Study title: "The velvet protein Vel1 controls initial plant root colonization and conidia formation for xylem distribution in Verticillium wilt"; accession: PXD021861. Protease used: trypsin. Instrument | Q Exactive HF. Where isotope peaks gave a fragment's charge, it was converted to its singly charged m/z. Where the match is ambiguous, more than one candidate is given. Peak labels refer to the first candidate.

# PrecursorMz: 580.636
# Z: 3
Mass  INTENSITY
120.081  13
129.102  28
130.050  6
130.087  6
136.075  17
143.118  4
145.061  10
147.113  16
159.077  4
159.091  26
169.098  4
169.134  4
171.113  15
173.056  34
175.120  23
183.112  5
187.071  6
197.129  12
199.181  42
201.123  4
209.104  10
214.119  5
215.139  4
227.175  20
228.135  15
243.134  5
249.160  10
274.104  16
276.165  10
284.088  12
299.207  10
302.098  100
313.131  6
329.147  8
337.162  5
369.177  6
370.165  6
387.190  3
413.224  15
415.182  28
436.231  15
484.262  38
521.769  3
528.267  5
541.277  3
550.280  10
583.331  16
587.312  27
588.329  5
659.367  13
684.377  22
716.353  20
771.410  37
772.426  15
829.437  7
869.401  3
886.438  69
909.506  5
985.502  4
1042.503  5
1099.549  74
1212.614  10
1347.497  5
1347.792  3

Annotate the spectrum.
175.120 (y_1+ +R) | 276.165 (y_2+ +T) | 413.224 (y_3+ +H) | 484.262 (y_4+ +A) | 583.331 (y_5+ +V) | 684.377 (y_6+ +T) | 771.410 (y_7+ +S) | 886.438 (y_8+ +D) | 985.502 (y_9+ +V) | 521.769 (y_10++ +G) | 1099.549 (y_11+ +G) | 550.280 (y_11++) | 173.056 (b_2+ +DG) | 302.098 (b_3+ +E) | 415.182 (b_4+ +I) | 528.267 (b_5+ +I) | 869.401 (y_8-NH3+) | 541.277 (y_11-H2O++) | 284.088 (b_3-H2O+) | 145.061 (a_2+) | 274.104 (a_3+) | 387.190 (a_4+) | 143.118 (int(IG-CO)) | 159.077 (int(GE-CO)) | 171.113 (int(IG)) | 183.112 (int(TV-H2O)) | 187.071 (int(GE)) | 199.181 (int(II-CO)) | 201.123 (int(TV)) | 209.104 (int(AH)) | 214.119 (int(GGV)) | 215.139 (int(EI-CO)) | 227.175 (int(II)) | 228.135 (int(IGG)) | 243.134 (int(EI)) | 329.147 (int(GGVD))

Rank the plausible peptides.
DGEIIIGGVDSTVAHTR
Certainty: 99%

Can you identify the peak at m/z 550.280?
The signal at m/z 550.280 corresponds to y_11++, namely the last 11 residues (GGVDSTVAHTR), charge 2+.

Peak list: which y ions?
y1, y2, y3, y4, y5, y6, y7, y8, y9, y10 and y11.